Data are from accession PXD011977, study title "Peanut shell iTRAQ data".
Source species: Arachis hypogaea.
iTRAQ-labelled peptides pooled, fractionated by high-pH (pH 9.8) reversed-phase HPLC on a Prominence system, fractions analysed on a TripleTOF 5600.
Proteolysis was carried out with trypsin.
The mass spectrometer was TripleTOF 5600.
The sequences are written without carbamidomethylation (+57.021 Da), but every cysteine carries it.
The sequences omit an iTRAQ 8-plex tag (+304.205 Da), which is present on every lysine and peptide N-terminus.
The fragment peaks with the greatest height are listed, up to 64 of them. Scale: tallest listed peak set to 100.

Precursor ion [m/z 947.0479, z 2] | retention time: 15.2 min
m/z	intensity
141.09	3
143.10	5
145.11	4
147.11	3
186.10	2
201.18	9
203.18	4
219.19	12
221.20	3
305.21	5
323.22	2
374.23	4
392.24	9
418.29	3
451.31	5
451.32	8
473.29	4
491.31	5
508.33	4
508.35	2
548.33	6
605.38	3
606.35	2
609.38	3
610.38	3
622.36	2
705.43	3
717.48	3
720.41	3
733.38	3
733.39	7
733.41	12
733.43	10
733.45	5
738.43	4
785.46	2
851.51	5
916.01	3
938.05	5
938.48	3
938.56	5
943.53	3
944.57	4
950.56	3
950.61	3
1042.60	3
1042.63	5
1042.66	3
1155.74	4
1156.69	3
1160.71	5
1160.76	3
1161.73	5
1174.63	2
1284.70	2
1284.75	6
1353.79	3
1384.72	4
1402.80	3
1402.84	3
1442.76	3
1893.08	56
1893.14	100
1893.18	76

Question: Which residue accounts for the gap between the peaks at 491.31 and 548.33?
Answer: Gap 57.02: glycine (G), residue mass 57.02.

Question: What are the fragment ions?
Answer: {"y1 +K": 451.32, "y3 +SA": 609.38, "y4 +E": 738.43, "y5 +I": 851.51, "y8 +PIV": 1160.71, "y11 +GGQ": 1402.80, "b1 +S": 392.24, "b2 +V": 491.31, "b3 +G": 548.33, "b5 +GQ": 733.41, "b7 +PI": 943.53, "b8 +V": 1042.63, "b10 +IE": 1284.75, "y4-H2O": 720.41, "b2-H2O": 473.29, "b11-H2O": 1353.79, "prec-H2O++": 938.05, "prec-NH3++": 938.56, "whole tag": 305.21}

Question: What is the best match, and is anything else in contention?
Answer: SVGGQPIVIESAK
ID confidence: high
Could also be: none